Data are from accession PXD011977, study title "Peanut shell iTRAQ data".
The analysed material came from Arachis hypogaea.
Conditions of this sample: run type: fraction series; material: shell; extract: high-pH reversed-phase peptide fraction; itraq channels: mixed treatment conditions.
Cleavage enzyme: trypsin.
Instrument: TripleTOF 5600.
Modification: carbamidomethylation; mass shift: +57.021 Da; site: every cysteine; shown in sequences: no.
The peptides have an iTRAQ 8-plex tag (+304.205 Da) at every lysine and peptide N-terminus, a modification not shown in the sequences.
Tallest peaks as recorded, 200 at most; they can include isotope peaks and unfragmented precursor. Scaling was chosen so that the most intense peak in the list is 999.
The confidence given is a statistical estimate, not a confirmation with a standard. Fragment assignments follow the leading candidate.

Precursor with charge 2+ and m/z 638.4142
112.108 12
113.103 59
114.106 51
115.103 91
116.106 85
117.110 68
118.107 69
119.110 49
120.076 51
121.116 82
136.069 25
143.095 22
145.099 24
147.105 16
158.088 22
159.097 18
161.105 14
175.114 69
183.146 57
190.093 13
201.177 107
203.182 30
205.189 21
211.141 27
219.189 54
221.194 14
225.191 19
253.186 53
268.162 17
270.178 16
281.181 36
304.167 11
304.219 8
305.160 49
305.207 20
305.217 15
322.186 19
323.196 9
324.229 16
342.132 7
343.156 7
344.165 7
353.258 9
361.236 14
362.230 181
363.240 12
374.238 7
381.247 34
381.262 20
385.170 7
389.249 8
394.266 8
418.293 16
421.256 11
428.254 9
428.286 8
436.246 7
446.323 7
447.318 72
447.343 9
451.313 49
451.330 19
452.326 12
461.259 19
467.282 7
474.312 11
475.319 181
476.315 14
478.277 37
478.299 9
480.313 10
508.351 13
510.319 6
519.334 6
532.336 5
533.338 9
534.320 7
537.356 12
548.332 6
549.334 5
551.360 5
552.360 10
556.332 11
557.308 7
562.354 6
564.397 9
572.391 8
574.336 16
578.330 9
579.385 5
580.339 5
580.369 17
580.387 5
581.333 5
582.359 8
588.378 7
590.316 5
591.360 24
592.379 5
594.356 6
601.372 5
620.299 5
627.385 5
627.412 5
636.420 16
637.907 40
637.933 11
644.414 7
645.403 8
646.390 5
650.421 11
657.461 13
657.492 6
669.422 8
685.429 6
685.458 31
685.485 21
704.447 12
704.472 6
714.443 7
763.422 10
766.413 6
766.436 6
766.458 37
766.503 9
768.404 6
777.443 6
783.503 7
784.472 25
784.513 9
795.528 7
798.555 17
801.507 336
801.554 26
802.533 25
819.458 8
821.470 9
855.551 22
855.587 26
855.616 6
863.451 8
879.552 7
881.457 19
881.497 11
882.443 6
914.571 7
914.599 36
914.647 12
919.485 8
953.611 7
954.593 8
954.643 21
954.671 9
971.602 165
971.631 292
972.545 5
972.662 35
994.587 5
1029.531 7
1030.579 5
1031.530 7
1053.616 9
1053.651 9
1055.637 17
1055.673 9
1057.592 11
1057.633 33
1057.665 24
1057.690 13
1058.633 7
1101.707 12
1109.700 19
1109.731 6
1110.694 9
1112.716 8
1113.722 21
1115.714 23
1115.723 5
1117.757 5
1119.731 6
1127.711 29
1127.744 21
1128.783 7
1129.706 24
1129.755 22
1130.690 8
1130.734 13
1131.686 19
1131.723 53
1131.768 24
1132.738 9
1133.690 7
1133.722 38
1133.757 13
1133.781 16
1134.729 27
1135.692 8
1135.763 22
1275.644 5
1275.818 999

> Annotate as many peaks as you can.
322.19 y2, 421.26 y3, 478.28 y4, 591.36 y5, 704.45 y6, 801.51 y7, 914.60 y8, 362.23 b1, 475.32 b2, 685.46 b4, 798.56 b5, 855.55 b6, 954.64 b7, 1101.71 b8, 305.16 y2-NH3, 461.26 y4-NH3, 574.34 y5-NH3, 784.47 y7-NH3, 447.32 a2, 657.46 a4, 1275.82 precursor, 304.17 int GVF, 324.23 int LPI, 627.39 int PILGVF, 113.10 reporter, 114.11 reporter, 115.10 reporter, 116.11 reporter, 117.11 reporter, 118.11 reporter, 119.11 reporter, 121.12 reporter

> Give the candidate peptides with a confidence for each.
GLPILGVFR [very strong, 99%]

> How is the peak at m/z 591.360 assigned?
The peak at m/z 591.360 comes from y5, that is, the last 5 residues (LGVFR), charge 1+.